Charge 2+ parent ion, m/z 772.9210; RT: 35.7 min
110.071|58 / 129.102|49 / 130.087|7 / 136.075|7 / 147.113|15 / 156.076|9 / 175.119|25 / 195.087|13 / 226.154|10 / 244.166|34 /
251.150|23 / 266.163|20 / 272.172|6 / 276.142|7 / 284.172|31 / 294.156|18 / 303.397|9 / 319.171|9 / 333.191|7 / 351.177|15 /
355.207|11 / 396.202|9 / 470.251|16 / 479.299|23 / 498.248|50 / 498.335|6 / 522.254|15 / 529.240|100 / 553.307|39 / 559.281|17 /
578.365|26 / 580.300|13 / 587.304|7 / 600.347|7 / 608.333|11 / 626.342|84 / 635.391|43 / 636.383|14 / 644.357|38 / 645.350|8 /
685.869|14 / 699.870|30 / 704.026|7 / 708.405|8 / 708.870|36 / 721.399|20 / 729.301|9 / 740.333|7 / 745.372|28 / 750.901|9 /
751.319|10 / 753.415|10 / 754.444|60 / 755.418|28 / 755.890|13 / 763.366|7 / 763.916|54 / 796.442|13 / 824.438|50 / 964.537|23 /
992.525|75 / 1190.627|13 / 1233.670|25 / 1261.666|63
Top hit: no reliable match
Precursor neutral mass: 1543.827 Da

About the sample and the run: Organism: Homo sapiens. The digest was prepared with trypsin. Mass spectrometer Q Exactive HF, fragmentation HCD.